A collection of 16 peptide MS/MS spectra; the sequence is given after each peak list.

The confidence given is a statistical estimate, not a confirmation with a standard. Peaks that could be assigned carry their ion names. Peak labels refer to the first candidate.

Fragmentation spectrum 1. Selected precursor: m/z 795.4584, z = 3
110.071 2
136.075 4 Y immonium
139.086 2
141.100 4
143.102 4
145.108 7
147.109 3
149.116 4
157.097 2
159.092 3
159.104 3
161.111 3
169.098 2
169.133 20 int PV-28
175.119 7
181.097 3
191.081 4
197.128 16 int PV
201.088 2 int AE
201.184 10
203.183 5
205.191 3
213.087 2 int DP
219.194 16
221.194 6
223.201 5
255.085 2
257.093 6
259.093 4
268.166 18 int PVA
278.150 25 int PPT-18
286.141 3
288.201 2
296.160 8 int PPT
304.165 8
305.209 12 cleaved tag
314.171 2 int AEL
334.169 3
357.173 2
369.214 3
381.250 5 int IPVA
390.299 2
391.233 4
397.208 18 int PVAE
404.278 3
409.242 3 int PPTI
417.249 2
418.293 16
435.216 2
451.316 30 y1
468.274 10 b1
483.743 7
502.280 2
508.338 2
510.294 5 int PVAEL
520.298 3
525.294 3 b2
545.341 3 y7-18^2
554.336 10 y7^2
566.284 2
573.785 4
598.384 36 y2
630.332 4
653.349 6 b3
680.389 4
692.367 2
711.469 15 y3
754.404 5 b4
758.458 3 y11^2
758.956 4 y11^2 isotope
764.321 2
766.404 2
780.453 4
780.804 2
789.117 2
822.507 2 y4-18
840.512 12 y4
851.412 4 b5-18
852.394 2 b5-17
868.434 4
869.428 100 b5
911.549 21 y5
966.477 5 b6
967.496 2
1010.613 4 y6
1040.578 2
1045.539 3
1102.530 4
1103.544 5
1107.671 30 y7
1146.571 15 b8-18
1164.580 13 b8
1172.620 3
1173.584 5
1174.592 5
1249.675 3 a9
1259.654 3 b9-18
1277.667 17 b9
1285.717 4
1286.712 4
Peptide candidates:
- [iTRAQ8plex]-YGQTDPPTIPVAELFK[iTRAQ8plex]	90%

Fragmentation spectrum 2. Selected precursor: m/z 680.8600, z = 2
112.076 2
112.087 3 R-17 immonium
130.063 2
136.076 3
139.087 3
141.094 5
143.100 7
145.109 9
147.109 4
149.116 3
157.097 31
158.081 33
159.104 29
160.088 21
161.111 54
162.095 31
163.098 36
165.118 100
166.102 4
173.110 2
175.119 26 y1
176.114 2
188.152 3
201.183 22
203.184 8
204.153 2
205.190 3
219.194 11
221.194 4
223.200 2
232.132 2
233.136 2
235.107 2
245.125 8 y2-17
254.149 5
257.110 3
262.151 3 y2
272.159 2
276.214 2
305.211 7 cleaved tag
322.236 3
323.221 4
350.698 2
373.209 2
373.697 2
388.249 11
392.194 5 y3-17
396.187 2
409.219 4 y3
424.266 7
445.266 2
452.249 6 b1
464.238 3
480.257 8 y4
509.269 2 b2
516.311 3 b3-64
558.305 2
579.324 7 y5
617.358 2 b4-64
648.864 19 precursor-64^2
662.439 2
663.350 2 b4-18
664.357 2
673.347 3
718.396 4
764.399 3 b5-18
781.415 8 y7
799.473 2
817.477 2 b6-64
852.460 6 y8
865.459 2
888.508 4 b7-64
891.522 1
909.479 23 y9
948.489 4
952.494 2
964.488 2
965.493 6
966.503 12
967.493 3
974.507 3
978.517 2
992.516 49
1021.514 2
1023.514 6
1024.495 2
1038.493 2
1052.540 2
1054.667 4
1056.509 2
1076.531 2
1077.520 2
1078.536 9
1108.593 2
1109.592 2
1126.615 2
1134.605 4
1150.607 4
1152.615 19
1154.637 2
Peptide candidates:
- [iTRAQ8plex]-M[Oxidation]GATTVAFSR	90%

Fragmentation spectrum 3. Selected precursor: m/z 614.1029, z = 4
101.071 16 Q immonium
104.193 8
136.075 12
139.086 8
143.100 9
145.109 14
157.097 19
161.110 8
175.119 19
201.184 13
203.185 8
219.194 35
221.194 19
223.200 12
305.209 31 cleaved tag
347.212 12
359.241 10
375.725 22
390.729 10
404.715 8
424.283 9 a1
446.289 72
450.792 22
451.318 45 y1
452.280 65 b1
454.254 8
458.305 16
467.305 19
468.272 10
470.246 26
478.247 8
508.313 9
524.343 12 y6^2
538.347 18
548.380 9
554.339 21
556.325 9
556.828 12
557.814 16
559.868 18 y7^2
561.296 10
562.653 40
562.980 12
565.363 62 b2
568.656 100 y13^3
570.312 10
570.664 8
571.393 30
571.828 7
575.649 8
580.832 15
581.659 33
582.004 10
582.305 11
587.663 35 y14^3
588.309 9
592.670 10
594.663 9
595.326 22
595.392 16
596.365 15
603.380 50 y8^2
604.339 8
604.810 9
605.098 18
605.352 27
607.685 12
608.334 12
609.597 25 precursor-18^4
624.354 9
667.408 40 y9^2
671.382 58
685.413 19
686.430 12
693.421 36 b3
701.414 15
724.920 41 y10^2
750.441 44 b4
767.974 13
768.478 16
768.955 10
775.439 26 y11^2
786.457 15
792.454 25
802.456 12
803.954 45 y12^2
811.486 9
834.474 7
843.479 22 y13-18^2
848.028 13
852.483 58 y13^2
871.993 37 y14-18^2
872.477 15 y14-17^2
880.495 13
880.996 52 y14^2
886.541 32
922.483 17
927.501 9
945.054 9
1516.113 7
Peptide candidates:
- [iTRAQ8plex]-FLQGPGTDQSAVEVIRK[iTRAQ8plex]	99%

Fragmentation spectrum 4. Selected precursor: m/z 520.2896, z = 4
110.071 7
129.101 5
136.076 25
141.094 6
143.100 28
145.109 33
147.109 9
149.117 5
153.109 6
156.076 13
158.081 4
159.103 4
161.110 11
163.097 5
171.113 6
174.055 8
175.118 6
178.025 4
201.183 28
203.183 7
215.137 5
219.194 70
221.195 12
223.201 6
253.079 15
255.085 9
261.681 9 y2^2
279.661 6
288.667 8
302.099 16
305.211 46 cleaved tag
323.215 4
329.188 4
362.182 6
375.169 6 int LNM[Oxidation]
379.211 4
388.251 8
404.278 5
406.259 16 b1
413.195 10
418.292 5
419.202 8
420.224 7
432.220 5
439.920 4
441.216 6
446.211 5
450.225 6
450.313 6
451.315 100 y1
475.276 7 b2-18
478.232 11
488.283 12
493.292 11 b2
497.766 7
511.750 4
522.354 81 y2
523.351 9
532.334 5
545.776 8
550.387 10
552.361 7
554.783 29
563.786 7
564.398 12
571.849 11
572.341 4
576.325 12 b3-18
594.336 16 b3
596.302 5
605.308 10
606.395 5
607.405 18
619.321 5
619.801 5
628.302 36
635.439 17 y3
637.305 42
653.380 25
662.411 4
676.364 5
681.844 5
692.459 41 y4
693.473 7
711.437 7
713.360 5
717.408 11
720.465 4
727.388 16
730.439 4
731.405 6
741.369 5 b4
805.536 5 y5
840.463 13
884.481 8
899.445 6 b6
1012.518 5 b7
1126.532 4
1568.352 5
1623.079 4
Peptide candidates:
- [iTRAQ8plex]-TSTM[Oxidation]GTLNM[Oxidation]LGLAK[iTRAQ8plex]	99%

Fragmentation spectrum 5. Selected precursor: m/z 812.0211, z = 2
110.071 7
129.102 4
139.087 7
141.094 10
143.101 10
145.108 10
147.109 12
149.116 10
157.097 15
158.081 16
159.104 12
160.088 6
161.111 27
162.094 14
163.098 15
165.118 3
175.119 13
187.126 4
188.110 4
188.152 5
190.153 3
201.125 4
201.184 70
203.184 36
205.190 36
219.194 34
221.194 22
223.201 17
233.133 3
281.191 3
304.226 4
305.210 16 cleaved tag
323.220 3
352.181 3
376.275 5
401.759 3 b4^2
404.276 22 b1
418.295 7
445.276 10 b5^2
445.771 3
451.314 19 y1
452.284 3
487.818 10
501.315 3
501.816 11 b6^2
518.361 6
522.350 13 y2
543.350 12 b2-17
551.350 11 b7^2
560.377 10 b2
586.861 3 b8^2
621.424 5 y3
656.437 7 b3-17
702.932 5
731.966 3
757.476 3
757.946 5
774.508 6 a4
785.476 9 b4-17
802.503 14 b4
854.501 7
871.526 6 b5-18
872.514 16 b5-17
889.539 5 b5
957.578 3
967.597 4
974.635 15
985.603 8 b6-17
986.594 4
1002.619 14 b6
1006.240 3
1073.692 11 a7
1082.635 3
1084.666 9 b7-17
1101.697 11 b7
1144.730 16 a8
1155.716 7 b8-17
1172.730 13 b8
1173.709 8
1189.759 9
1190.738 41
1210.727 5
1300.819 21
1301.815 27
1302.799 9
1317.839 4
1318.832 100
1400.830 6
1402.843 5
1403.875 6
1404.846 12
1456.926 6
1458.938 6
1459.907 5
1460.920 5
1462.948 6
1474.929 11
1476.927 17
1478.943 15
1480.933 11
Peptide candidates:
- [iTRAQ8plex]-VRLESIVAK[iTRAQ8plex]	99%

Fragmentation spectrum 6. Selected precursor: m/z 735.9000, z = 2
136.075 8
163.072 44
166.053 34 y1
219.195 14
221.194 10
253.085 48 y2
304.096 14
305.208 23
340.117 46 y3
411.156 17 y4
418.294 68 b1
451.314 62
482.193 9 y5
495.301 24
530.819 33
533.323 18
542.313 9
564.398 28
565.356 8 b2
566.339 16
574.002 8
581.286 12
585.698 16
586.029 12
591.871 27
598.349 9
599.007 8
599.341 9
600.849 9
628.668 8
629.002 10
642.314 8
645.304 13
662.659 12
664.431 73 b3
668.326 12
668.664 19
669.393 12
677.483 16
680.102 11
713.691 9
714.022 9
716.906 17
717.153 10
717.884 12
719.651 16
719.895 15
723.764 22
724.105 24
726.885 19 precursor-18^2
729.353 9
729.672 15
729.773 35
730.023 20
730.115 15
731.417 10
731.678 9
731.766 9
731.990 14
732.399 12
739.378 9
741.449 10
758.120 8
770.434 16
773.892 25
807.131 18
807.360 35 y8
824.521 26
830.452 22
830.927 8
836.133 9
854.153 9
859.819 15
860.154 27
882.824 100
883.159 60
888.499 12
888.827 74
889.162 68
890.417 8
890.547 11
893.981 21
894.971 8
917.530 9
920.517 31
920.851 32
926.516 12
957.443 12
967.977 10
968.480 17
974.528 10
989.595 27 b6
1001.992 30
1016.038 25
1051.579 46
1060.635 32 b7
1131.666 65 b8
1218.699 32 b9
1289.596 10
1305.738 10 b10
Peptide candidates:
- [iTRAQ8plex]-IFVPEVAASSM[Oxidation]	90%

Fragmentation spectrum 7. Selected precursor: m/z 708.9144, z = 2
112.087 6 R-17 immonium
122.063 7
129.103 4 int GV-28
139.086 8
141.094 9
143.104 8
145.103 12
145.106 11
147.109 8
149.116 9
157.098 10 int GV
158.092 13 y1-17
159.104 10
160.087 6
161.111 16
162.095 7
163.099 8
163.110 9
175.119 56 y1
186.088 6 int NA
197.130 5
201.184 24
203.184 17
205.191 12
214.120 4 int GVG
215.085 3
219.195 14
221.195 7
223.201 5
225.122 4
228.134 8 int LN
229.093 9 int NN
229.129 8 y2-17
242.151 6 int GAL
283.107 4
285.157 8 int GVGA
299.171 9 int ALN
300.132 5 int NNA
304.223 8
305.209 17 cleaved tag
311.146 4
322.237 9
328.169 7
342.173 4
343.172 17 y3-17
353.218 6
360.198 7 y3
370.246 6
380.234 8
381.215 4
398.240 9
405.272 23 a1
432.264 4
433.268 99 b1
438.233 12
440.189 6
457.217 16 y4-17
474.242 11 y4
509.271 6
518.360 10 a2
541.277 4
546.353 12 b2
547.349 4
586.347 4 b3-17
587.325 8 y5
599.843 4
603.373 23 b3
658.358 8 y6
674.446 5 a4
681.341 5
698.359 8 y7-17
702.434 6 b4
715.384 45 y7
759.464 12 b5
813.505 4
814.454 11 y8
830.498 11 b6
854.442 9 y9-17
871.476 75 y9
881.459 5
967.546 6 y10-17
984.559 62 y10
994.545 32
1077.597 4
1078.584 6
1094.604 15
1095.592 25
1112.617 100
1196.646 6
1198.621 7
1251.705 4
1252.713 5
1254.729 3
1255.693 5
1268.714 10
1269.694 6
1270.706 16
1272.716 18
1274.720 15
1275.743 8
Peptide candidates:
- [iTRAQ8plex]-QLGVGALNNAR	99%

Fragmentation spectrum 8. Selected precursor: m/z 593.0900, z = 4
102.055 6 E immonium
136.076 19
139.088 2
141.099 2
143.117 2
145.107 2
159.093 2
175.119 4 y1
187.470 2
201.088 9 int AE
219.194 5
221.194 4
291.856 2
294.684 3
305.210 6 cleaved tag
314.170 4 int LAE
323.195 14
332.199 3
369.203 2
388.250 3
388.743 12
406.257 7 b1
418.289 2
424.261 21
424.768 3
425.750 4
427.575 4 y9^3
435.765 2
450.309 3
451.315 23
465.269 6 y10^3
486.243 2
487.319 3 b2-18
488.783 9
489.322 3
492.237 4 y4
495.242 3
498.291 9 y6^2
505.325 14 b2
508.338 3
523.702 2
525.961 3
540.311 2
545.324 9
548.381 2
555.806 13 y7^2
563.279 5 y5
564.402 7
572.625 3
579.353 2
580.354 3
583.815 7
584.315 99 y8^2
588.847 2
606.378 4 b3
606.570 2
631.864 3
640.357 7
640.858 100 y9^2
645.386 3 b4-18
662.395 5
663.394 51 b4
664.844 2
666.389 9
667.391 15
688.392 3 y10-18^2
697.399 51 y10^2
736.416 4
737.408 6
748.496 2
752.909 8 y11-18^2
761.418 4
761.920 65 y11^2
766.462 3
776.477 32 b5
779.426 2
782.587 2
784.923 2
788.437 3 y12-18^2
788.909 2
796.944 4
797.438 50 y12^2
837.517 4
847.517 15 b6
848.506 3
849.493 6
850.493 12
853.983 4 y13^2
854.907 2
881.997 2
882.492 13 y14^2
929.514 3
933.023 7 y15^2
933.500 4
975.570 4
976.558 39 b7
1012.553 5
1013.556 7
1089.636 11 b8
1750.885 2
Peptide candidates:
- [iTRAQ8plex]-TVTGLAEIIGDK[iTRAQ8plex]ATSER	99%

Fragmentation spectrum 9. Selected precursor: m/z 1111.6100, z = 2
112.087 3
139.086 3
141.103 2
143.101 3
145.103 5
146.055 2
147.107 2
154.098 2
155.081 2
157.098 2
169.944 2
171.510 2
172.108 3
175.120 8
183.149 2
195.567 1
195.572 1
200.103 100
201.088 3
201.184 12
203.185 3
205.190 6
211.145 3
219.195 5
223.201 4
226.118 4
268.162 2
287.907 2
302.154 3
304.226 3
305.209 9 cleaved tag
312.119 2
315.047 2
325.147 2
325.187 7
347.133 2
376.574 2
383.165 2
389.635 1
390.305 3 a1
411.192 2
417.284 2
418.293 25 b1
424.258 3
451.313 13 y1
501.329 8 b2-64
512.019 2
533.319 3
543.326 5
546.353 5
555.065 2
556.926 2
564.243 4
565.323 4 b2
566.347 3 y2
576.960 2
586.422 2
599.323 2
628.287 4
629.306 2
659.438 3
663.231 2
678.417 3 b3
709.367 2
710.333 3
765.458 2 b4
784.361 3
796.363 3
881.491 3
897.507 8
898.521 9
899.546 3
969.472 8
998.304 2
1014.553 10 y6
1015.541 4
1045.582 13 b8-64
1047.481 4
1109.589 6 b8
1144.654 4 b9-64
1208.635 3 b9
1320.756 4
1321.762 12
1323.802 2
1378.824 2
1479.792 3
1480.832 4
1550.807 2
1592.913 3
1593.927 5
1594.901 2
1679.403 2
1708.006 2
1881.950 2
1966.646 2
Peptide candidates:
- [iTRAQ8plex]-LM[Oxidation]LSGTADVPGFFDK[iTRAQ8plex]	98%

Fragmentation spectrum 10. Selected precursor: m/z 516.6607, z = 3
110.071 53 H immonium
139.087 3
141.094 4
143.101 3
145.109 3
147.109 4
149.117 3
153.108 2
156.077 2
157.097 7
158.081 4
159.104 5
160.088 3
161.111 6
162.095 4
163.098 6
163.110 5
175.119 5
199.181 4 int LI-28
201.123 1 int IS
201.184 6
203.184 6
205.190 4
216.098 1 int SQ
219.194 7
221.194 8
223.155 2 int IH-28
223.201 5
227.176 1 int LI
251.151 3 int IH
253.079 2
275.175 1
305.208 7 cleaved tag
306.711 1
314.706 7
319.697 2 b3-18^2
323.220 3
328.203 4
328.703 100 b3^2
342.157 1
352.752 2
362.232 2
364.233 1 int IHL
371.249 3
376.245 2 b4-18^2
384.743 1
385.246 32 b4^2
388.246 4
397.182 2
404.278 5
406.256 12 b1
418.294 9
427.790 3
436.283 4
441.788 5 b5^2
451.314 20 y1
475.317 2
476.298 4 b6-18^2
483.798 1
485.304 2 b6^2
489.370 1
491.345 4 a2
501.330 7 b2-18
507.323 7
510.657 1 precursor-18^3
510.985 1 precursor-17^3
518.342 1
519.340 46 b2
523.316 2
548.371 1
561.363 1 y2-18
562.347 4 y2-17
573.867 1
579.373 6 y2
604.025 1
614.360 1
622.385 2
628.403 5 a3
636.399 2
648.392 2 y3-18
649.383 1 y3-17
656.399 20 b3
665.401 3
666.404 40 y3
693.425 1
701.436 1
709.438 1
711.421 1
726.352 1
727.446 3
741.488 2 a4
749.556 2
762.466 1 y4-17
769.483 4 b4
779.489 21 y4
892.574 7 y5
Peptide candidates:
- [iTRAQ8plex]-TIHLISQK[iTRAQ8plex]	99%

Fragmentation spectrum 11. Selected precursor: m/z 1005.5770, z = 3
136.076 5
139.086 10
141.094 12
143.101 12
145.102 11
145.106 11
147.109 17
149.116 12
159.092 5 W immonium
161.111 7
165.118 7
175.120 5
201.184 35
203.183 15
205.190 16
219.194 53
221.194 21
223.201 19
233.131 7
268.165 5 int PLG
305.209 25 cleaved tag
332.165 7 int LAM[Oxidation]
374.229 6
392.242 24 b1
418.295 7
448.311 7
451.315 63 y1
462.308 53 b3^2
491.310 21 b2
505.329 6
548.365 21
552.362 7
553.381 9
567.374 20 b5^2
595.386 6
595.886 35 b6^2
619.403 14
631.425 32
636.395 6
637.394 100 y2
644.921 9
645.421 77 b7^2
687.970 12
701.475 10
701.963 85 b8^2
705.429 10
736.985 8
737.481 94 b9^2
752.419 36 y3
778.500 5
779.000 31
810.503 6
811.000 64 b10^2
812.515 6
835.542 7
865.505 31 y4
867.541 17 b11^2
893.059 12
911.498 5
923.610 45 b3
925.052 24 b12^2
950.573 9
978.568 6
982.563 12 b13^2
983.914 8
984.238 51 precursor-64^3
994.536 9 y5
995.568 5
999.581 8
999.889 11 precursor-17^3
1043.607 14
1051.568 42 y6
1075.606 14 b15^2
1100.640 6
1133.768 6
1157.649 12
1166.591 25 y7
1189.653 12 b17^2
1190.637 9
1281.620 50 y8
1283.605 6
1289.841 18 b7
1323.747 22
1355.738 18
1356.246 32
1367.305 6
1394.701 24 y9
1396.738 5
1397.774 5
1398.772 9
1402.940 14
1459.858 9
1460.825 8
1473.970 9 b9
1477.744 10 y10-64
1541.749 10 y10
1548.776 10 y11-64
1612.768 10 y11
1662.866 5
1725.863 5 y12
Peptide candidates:
- [iTRAQ8plex]-SVK[iTRAQ8plex]PLGVLAM[Oxidation]IDDGELDWK[iTRAQ8plex]	99%

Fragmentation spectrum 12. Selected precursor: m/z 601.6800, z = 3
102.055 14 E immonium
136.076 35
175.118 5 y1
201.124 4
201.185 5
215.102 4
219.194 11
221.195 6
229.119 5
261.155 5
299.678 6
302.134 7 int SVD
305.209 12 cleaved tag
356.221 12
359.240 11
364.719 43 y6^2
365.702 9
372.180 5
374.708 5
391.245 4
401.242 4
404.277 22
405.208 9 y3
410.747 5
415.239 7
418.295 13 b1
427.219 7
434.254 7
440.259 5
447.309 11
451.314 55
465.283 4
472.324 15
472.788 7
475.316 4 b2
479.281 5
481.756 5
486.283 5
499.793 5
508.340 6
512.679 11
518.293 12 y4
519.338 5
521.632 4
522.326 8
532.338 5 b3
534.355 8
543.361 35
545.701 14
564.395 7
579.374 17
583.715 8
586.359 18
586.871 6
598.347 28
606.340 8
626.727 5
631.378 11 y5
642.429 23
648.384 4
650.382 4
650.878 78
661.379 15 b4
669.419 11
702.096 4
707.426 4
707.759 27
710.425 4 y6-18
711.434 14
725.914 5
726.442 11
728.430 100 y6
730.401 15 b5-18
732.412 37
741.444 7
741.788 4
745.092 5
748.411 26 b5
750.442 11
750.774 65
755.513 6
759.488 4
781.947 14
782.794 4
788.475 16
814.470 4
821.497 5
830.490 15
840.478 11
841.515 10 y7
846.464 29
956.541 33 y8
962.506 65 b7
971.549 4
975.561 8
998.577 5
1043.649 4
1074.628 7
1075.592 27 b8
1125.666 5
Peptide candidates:
- [iTRAQ8plex]-LGGESVDLPLLTER	99%

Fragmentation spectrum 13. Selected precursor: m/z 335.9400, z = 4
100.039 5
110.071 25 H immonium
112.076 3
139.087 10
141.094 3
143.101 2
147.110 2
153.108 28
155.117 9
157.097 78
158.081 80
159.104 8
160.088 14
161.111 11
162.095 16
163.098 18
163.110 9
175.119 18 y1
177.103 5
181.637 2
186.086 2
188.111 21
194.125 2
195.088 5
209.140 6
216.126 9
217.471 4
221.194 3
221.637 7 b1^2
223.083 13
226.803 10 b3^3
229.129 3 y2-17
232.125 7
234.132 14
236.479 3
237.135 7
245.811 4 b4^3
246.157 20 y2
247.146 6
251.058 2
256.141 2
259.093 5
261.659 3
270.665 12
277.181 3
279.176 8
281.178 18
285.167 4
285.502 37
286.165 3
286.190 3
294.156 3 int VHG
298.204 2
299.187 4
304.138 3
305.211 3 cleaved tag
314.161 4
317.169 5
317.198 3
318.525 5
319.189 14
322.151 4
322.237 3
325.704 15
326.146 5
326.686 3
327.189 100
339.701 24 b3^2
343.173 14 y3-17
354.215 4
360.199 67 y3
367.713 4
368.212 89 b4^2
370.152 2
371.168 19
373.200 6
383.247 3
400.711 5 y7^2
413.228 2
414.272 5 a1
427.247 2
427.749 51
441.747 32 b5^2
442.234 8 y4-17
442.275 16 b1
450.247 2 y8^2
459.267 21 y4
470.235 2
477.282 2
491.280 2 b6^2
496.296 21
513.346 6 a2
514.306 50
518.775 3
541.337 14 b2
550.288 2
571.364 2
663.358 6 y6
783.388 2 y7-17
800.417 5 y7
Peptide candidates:
- [iTRAQ8plex]-HVHGFVNAR	99%

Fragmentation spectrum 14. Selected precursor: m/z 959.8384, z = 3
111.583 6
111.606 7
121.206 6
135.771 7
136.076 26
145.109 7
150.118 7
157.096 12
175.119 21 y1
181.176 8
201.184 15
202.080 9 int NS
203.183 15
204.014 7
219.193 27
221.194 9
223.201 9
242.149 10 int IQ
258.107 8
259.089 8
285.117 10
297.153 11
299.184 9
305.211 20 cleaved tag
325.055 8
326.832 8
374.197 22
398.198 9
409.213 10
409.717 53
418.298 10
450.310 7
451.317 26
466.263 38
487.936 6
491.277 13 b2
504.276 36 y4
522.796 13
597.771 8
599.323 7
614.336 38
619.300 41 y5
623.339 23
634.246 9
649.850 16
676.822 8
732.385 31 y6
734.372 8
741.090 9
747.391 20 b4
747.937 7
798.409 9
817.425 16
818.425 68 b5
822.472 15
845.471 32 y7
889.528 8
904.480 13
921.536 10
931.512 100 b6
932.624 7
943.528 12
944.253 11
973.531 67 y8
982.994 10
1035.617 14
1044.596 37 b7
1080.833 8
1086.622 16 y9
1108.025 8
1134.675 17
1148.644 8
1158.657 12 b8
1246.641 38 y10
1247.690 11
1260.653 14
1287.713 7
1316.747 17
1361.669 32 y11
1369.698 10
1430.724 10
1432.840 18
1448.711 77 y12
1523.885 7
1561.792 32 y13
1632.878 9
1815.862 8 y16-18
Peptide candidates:
- [iTRAQ8plex]-DAQQAILNSALSDC[Carbamidomethyl]IQLIDDTIR	99%

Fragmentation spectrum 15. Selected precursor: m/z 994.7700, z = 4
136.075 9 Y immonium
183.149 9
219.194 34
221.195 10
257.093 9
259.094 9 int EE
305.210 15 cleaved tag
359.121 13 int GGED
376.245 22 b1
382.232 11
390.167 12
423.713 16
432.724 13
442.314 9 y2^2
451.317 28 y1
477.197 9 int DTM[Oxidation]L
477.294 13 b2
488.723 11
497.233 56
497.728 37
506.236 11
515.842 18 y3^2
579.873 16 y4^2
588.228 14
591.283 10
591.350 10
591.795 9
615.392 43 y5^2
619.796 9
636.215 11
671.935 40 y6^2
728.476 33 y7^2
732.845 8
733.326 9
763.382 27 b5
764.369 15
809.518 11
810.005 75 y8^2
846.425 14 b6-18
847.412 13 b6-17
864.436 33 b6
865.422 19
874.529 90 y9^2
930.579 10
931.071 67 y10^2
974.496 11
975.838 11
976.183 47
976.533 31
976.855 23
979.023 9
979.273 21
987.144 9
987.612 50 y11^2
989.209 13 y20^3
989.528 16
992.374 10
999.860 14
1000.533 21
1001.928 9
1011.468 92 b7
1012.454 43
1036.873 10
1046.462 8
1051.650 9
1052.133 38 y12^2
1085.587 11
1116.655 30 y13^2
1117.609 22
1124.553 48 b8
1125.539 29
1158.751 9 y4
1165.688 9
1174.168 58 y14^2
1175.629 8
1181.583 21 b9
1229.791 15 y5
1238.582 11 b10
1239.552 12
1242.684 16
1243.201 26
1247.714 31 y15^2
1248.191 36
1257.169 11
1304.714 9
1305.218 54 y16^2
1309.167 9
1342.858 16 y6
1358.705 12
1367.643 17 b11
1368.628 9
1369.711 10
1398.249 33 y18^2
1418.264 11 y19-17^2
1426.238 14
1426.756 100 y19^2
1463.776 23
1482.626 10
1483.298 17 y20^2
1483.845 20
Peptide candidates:
- [iTRAQ8plex]-ATNGDTM[Oxidation]LGGEDFDEELLEYLLAQFK[iTRAQ8plex]K[iTRAQ8plex]	99%

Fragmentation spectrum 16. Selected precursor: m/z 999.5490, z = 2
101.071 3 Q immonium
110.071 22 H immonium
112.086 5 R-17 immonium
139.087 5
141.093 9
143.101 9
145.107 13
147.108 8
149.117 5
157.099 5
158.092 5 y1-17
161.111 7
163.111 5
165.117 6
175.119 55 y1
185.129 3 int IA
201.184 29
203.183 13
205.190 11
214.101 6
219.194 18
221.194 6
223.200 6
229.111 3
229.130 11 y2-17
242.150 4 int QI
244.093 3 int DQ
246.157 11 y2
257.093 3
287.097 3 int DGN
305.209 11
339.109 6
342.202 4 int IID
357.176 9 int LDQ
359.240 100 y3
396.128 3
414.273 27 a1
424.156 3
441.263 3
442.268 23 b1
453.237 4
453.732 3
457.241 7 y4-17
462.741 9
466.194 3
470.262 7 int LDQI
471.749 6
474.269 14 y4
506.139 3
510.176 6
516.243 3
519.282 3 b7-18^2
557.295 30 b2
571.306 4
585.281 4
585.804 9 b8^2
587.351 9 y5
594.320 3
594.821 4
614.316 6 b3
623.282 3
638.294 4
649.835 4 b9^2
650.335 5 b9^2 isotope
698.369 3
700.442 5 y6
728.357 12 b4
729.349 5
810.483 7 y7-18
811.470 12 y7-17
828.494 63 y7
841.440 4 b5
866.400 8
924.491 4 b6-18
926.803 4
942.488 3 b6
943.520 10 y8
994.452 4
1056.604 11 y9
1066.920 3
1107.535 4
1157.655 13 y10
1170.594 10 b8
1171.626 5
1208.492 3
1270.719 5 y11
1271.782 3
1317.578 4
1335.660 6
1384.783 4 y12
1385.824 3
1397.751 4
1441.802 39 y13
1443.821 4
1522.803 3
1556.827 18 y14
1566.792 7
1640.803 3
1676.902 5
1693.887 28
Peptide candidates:
- [iTRAQ8plex]-HDGNLTLDQIIDIAR	99%

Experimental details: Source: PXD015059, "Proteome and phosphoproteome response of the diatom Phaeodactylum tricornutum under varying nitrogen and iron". The sample derives from Phaeodactylum tricornutum. Digestion was done with trypsin. Mass spectrometer used: LTQ Orbitrap Velos.